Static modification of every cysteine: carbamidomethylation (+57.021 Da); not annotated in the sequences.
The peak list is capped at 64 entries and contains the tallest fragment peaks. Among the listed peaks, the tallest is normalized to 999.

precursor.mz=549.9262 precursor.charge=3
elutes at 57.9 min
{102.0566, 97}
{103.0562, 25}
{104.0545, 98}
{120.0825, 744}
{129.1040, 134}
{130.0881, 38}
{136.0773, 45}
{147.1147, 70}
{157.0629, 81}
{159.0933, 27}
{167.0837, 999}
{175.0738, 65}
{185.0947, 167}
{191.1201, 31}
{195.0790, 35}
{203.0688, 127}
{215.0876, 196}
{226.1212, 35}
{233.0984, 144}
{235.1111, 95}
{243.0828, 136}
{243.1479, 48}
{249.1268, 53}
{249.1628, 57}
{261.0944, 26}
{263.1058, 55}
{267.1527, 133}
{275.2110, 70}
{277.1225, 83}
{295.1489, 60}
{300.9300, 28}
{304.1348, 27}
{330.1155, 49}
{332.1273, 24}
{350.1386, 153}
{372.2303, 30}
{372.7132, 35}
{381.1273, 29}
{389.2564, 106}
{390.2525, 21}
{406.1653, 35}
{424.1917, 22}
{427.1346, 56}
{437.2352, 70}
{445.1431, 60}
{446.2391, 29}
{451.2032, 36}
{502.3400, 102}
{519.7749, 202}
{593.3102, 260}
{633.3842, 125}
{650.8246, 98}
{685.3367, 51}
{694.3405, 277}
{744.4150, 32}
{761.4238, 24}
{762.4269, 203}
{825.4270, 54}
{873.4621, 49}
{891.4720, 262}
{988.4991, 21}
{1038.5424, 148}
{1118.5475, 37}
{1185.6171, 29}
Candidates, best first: {"EMSDFFEEMLNKK": "confident"}
Molecular formula: C72H110N16O24S2
Matched intensity: 70%
Cleavages seen: 11 of 12
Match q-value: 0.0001
Protein: Aspartyl/glutamyl-tRNA(Asn/Gln) amidotransferase subunit B (gatB, A0AAW9JTS0)
Protein positions: 323-335
Organism: Carnobacterium maltaromaticum
Fragment assignments:
{102.0566, 97} <a1>
{103.0562, 25} <?>
{104.0545, 98} <immonium M>
{120.0825, 744} <immonium F>
{129.1040, 134} <y1-H2O>
{130.0881, 38} <y1-NH3>
{136.0773, 45} <?>
{147.1147, 70} <y1>
{157.0629, 81} <?>
{159.0933, 27} <?>
{167.0837, 999} <?>
{175.0738, 65} <SD-CO internal>
{185.0947, 167} <?>
{191.1201, 31} <?>
{195.0790, 35} <?>
{203.0688, 127} <SD internal>
{215.0876, 196} <?>
{226.1212, 35} <?>
{233.0984, 144} <a2>
{235.1111, 95} <DF-CO internal>
{243.0828, 136} <b2-H2O>
{243.1479, 48} <NK internal>
{249.1268, 53} <FE-CO internal>
{249.1628, 57} <?>
{261.0944, 26} <b2>
{263.1058, 55} <DF internal>
{267.1527, 133} <FF-CO internal>
{275.2110, 70} <y2>
{277.1225, 83} <FE internal>
{295.1489, 60} <FF internal>
{300.9300, 28} <?>
{304.1348, 27} <?>
{330.1155, 49} <b3-H2O>
{332.1273, 24} <SDF-H2O internal>
{350.1386, 153} <SDF internal>
{372.2303, 30} <y3-NH3>
{372.7132, 35} <y6-H2O++>
{381.1273, 29} <?>
{389.2564, 106} <y3>
{390.2525, 21} <?>
{406.1653, 35} <FEE internal>
{424.1917, 22} <FFE internal>
{427.1346, 56} <?>
{437.2352, 70} <y7-H2O++>
{445.1431, 60} <b4-H2O>
{446.2391, 29} <y7++>
{451.2032, 36} <?>
{502.3400, 102} <y4>
{519.7749, 202} <y8++>
{593.3102, 260} <y9++>
{633.3842, 125} <y5>
{650.8246, 98} <y10++>
{685.3367, 51} <y11-H2O++>
{694.3405, 277} <y11++>
{744.4150, 32} <y6-H2O>
{761.4238, 24} <?>
{762.4269, 203} <y6>
{825.4270, 54} <?>
{873.4621, 49} <y7-H2O>
{891.4720, 262} <y7>
{988.4991, 21} <?>
{1038.5424, 148} <y8>
{1118.5475, 37} <?>
{1185.6171, 29} <y9>

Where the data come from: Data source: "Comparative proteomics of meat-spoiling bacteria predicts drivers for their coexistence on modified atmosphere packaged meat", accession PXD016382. Sample details: material: bacterial cells; medium: meat simulation medium; time: exponential growth phase. Peptides were produced with trypsin as the protease. Acquired on Q Exactive HF-X with HCD.